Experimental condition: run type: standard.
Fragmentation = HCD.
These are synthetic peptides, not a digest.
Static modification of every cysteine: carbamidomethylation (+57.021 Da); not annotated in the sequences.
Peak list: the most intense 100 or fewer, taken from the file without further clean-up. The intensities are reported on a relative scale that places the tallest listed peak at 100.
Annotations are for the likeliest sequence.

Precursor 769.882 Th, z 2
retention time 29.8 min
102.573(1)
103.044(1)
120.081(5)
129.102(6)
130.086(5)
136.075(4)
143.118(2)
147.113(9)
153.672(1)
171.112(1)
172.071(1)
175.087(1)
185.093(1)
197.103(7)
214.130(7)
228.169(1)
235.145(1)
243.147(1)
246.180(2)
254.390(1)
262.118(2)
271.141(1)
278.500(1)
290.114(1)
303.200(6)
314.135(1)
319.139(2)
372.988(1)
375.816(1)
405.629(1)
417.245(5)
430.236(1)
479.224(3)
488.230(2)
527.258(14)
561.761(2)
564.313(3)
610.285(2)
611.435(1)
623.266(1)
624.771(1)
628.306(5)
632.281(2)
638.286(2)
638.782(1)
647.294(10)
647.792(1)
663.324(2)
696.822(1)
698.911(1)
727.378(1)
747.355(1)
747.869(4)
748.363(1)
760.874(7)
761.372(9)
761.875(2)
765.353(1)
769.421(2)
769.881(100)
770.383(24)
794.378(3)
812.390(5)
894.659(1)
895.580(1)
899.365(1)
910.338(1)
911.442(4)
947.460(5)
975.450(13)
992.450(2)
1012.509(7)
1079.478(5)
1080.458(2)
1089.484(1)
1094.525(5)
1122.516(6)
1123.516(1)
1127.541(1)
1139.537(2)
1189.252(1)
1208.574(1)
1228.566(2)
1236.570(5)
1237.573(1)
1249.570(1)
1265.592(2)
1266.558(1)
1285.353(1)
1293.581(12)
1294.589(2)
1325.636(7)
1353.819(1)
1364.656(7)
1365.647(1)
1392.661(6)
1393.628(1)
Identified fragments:
  147.11 y1
  246.18 y2
  303.20 y3
  417.25 y4
  564.31 y5
  727.38 y6
  1012.51 y9
  1127.54 y10
  1228.57 y11
  1325.64 y12
  663.32 y12++
  214.13 b2
  527.26 b5
  628.31 b6
  812.39 b8
  975.45 b9
  488.23 b9++
  1122.52 b10
  561.76 b10++
  1236.57 b11
  1293.58 b12
  647.29 b12++
  1392.66 b13
  696.82 b13++
  129.10 y1-H2O
  130.09 y1-NH3
  228.17 y2-H2O
  197.10 b2-NH3
  610.29 b6-H2O
  794.38 b8-H2O
  479.22 b9-H2O++
  638.29 b12-H2O++
  947.46 a9
  1094.53 a10
  1208.57 a11
  1265.59 a12
  1364.66 a13
  760.87 precursor-H2O++
  761.37 precursor-NH3++
  769.88 precursor++
  172.07 internal-NG
  185.09 internal-PS
  262.12 internal-FN
  271.14 internal-NGV
  314.14 internal-PTD
  319.14 internal-FNG
  120.08 immonium F
  136.08 immonium Y
  638.78 b12-H2O++ M+1
  647.79 b12++ M+1
  761.88 precursor-NH3++ M+1
  770.38 precursor++ M+1
  1123.52 b10 M+1
  1237.57 b11 M+1
  1294.59 b12 M+1
  1365.65 a13 M+1
Suggested sequence: GRPTDTPSYFNGVK, high
Mods: none
Chemical formula: C68H103N19O22
Calculated monoisotopic mass: 1537.7525 Da
Matched intensity: 86%
Bond coverage: 11 of 13
Order not fixed by the main ion series: G1-R2, P7-S8